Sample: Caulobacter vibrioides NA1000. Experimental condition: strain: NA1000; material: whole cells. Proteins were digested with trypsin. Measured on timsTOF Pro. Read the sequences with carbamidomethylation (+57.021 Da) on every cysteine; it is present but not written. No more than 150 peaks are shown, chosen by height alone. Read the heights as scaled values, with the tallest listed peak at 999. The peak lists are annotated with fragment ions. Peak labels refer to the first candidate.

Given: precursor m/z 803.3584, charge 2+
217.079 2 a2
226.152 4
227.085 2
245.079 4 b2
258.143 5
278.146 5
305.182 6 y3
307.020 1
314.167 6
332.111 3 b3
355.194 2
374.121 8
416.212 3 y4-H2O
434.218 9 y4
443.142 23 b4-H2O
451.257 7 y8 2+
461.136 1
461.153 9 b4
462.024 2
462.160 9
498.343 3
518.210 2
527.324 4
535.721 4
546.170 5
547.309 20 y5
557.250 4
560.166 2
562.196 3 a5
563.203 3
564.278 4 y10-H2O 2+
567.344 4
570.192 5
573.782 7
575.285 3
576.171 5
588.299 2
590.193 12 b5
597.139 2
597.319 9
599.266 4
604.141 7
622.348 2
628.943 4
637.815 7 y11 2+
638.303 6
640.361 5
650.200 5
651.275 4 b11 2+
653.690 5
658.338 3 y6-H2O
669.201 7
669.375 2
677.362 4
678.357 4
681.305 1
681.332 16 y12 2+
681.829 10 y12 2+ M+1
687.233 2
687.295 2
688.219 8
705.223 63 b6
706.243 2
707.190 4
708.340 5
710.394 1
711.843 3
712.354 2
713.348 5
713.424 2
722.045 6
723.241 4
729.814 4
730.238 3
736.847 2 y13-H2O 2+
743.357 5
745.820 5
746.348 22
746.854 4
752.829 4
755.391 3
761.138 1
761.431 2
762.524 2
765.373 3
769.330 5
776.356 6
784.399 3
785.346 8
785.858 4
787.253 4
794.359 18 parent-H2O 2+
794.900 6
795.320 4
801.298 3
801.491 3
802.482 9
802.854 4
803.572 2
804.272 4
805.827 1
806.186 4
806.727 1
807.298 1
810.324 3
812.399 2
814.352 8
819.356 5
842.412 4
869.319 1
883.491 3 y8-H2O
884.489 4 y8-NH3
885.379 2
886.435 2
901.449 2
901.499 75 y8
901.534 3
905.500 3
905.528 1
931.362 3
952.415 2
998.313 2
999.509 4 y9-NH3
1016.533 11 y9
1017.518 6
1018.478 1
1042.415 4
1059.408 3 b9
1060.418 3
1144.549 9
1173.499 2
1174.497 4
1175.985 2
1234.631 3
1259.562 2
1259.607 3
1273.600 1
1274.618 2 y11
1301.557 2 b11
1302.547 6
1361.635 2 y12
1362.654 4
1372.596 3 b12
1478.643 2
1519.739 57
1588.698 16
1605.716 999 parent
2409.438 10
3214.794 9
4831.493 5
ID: DESEEDPKEIEASK (probable)
Modifications: none
Formula: C65H104N16O31
Calculated monoisotopic mass: 1604.7053 Da
Bond coverage: 9 of 13
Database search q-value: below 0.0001
Measured neutral mass: 1604.702 Da
Order taken from the database: D1-E2, P7-E9, S13-K14